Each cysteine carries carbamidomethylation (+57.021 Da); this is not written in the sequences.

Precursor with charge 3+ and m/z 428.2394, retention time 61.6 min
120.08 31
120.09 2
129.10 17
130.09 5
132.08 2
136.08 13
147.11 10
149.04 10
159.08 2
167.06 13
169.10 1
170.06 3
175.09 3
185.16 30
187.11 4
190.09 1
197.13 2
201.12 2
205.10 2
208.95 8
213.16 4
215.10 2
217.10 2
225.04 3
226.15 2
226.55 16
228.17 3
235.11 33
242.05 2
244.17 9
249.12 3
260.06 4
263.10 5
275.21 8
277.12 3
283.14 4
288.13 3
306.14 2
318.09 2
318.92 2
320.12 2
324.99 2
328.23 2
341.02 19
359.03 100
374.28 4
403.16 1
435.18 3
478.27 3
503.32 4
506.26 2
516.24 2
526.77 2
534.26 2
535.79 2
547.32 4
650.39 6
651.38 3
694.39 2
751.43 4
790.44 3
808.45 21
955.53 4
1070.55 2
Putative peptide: LVDFGTFEVKK
Confidence in the match: secure, 99%
PTMs: none | Molecular formula: C61H95N13O17 | Monoisotopic mass: 1281.6969 Da | Precursor mass error: -0.4 ppm | Explained intensity: 35% | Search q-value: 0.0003 | Source protein: HU family DNA-binding protein (CBS1_08035, A0ABX5QTF4) | Position in protein: 44-54 | Organism: Fervidobacterium changbaicum | Measured neutral mass: 1281.696 Da | Termini: one end was not made by the enzyme
Fragment assignments: 120.08 = F immonium | 129.10 = y1-H2O | 130.09 = y1-NH3 | 147.11 = y1 | 185.16 = a2 | 213.16 = b2 | 275.21 = y2 | 288.13 = internal FGT-H2O | 306.14 = internal FGT | 320.12 = internal DFG | 374.28 = y3 | 478.27 = y8(2+) | 503.32 = y4 | 526.77 = y9-H2O(2+) | 535.79 = y9(2+) | 650.39 = y5 | 751.43 = y6 | 790.44 = y7-H2O | 808.45 = y7 | 955.53 = y8 | 1070.55 = y9

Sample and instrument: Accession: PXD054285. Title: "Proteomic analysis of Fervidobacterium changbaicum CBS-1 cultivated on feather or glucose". Source organism: Fervidobacterium changbaicum. Experimental condition: strain: CBS-1; genome: CP026721. Proteins were subjected to digestion with trypsin. Measured on Orbitrap Exploris 480.